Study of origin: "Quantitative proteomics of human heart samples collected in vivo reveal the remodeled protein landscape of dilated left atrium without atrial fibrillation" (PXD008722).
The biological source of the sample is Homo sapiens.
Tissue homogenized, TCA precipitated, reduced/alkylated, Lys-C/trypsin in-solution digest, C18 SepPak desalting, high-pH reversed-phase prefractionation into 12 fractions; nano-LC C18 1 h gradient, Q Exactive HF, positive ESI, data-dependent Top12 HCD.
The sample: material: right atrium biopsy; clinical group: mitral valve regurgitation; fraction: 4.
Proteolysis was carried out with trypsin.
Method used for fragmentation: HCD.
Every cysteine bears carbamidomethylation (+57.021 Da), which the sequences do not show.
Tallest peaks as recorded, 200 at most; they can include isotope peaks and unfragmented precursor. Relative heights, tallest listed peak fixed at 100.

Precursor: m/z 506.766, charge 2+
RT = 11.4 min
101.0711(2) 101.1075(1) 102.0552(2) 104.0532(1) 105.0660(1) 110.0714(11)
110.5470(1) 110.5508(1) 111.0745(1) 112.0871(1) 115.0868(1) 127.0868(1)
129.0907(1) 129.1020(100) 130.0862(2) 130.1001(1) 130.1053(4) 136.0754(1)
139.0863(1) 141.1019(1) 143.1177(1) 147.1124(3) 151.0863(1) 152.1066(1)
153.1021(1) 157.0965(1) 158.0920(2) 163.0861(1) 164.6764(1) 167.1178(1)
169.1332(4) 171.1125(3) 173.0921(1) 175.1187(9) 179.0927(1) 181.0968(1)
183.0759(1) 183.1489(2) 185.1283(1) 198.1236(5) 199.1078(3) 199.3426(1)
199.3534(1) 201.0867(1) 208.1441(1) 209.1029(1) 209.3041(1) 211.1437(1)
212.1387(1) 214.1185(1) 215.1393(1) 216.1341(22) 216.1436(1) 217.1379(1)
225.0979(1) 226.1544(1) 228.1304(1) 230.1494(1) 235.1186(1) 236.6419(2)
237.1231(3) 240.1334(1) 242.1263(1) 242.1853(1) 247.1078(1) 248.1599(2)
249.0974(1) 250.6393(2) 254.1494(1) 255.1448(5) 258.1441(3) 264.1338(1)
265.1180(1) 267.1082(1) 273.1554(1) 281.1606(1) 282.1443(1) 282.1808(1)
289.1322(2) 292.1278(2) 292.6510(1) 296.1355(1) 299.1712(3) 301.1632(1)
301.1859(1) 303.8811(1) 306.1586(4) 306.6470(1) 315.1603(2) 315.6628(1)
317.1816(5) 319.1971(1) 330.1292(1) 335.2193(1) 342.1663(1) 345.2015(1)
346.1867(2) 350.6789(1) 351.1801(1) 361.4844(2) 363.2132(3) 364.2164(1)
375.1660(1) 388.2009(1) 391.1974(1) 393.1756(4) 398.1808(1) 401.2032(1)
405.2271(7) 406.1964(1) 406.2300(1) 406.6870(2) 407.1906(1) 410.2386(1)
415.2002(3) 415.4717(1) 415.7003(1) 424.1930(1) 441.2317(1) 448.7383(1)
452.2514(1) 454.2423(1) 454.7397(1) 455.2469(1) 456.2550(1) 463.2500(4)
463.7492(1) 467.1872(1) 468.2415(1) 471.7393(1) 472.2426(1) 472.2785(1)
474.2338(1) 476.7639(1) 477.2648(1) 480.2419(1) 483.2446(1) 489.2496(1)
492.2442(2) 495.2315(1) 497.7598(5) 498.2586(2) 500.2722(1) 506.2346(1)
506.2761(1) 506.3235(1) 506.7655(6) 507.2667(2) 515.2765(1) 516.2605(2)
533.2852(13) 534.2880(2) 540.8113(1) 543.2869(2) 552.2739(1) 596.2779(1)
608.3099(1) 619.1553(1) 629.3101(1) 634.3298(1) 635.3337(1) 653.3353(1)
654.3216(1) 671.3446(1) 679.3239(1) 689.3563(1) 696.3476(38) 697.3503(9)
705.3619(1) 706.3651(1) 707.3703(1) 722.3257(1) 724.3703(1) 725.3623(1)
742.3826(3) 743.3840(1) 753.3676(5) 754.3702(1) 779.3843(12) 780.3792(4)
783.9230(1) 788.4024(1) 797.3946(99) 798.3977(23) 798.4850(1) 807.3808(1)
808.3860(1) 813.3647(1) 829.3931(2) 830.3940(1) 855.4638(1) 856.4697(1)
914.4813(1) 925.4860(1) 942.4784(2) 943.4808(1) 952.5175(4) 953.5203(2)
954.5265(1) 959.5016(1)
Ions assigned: 101.07 [immonium Q] | 101.11 [immonium K] | 104.05 [immonium M] | 112.09 [immonium R-NH3] | 136.08 [immonium Y] | 158.09 [y1-NH3] | 175.12 [y1] | 198.12 [b2-H2O] | 199.11 [b2-NH3] | 212.14 [int(KT-H2O)] | 216.13 [b2] | 217.14 [b2 isotope] | 230.15 [int(KT)] | 237.12 [int(TY-CO)] | 247.11 [int(TY-H2O)] | 264.13 [int(YQ-CO)] | 265.12 [int(TY)] | 289.13 [y2-NH3] | 292.13 [int(YQ)] | 299.17 [b3-H2O] | 306.16 [y2] | 317.18 [b3] | 375.17 [int(TYQ-H2O)] | 388.20 [y3-NH3] | 391.20 [int(YQV)] | 393.18 [int(TYQ)] | 405.23 [y3] | 406.23 [y3 isotope] | 452.25 [a4] | 454.24 [y7-H2O++] | 454.74 [y7-H2O++ isotope] | 463.25 [y7++] | 463.75 [y7++ isotope] | 480.24 [b4] | 492.24 [int(TYQV)] | 497.76 [prec-H2O++] | 498.26 [prec-H2O++ isotope] | 506.77 [prec++] | 507.27 [prec++ isotope] | 515.28 [y4-H2O] | 516.26 [y4-NH3] | 533.29 [y4] | 534.29 [y4 isotope] | 679.32 [y5-NH3] | 689.36 [b6-H2O] | 696.35 [y5] | 697.35 [y5 isotope] | 707.37 [b6] | 779.38 [y6-H2O] | 797.39 [y6] | 798.40 [y6 isotope] | 925.49 [y7]
Sequence: SKTYQVMR, secure
Calculated mass: 1011.5172 Da
Matched intensity: 55%
Taxon: Homo sapiens
Measured neutral mass: 1011.517 Da
Order taken from the database: none